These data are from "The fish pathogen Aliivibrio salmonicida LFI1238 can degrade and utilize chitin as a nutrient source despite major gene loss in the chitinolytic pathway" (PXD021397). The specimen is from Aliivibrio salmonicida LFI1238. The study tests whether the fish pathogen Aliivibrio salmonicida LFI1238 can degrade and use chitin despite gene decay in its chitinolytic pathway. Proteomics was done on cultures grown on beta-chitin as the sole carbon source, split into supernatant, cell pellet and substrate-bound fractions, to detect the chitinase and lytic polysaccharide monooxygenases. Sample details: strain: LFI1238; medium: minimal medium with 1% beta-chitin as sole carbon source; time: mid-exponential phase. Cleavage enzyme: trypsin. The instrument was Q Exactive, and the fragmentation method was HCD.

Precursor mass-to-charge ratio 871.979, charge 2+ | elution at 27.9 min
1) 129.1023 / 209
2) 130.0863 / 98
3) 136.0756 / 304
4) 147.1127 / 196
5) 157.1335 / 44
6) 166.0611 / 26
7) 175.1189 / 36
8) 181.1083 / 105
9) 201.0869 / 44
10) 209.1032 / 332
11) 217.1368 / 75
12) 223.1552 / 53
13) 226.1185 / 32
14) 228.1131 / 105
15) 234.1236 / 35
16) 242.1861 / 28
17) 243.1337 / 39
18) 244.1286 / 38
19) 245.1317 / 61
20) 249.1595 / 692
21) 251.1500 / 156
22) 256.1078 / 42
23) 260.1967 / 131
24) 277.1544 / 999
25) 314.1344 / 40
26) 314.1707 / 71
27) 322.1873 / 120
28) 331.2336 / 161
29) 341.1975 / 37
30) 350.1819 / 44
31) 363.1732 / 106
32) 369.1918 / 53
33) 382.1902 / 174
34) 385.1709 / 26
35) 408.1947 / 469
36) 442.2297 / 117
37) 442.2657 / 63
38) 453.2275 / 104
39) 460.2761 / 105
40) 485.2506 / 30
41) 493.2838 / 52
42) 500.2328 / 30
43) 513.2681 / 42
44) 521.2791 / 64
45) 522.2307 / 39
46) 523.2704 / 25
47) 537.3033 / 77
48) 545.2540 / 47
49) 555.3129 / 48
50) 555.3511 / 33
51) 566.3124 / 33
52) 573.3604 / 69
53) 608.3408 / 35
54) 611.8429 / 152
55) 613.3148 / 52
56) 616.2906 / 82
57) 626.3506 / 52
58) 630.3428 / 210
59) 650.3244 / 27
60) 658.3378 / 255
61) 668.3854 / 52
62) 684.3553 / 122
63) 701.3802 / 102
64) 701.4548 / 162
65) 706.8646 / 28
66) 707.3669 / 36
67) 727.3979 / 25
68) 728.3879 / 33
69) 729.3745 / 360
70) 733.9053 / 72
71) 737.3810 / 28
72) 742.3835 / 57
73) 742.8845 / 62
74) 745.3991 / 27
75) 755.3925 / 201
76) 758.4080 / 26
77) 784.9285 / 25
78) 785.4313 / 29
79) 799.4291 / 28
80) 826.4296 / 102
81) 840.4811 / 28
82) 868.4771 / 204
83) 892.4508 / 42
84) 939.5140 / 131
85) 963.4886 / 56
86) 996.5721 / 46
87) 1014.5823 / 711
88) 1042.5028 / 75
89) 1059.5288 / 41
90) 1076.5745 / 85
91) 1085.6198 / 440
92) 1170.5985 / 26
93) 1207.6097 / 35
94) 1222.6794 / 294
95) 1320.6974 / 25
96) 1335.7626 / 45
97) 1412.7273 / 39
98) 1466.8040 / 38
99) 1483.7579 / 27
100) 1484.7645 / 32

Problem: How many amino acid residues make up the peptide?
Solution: Residue count: 15.

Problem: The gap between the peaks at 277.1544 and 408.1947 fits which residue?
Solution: The two peaks differ by 131.0403; this matches methionine (M), residue mass 131.0405.

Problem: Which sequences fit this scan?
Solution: {"YIMLHAPTDKLEAIK": "firm, 99%"}

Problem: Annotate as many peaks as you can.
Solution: y1 147.1127 | y2 260.1967 | y3 331.2336 | y4 460.2761 | y5 573.3604 | y6 701.4548 | y9 1014.5823 | y10 1085.6198 | y11 1222.6794 | y11^2+ 611.8429 | y12 1335.7626 | y12^2+ 668.3854 | y13 1466.8040 | y13^2+ 733.9053 | b2 277.1544 | b3 408.1947 | b4 521.2791 | b5 658.3378 | b6 729.3745 | b7 826.4296 | b9 1042.5028 | b10 1170.5985 | b12 1412.7273 | b12^2+ 706.8646 | b13 1483.7579 | b13^2+ 742.3835 | y1-18 129.1023 | y1-17 130.0863 | y2-18 242.1861 | y4-18 442.2657 | y5-18 555.3511 | y9-18 996.5721 | a2 249.1595 | a4 493.2838 | a5 630.3428 | a6 701.3802 | int(HA-28) 181.1083 | int(EA) 201.0869 | int(HA) 209.1032 | int(IM-28) 217.1368 | int(LH-28) 223.1552 | int(LE) 243.1337 | int(DK) 244.1286 | int(IM) 245.1317 | int(LH) 251.1500 | int(PTD) 314.1344 | int(LEA) 314.1707 | int(LHA) 322.1873 | int(MLH) 382.1902 | int(APTD) 385.1709 | int(PTDK) 442.2297 | int(MLHA) 453.2275 | int(PTDKL) 555.3129 | int(PTDKLE) 684.3553 | immonium Y 136.0756 | b12^2+ iso1 707.3669 | b13^2+ iso1 742.8845 | b13 iso1 1484.7645